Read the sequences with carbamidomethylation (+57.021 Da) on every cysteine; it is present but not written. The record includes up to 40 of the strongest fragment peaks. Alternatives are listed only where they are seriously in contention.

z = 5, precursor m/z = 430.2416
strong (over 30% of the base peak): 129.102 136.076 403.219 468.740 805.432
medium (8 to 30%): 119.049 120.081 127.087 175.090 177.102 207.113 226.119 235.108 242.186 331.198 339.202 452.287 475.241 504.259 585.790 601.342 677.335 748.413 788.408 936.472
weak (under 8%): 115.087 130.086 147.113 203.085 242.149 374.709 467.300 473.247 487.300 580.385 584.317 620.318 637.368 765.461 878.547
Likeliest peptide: LKPQLLQGVYAMGFNRPSK (0.99)
Chemical formula: C98H159N27O25S; Monoisotopic mass: 2146.1721 Da; Matched intensity: 87%; Bonds covered: 13 of 18; Neutral mass: 2146.172 Da; Residues the ladder does not order: L1-K2, P3-Q4, L6-G8, P17-S18
Annotated peaks: 120.081 is imm F; 129.102 is y1-H2O; 130.086 is y1-NH3; 136.076 is imm Y; 147.113 is y1; 175.090 is int. AM-CO; 203.085 is int. AM; 207.113 is int. YA-CO; 226.119 is int. PQ; 235.108 is int. YA; 242.149 is int. QL; 242.186 is b2; 331.198 is y3; 339.202 is int. PQL; 374.709 is y6²⁺; 403.219 is y7²⁺; 452.287 is int. PQLL; 467.300 is b4; 468.740 is y8²⁺; 475.241 is int. GFNR; 487.300 is y4; 504.259 is y9²⁺; 580.385 is b5; 584.317 is y5-NH3; 585.790 is y10²⁺; 601.342 is y5; 637.368 is int. PQLLQG; 748.413 is y6; 788.408 is y7-NH3; 805.432 is y7; 878.547 is b8; 936.472 is y8

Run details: The origin of the sample is Homo sapiens. Enzymatic digestion was performed using trypsin. Method used for fragmentation: HCD.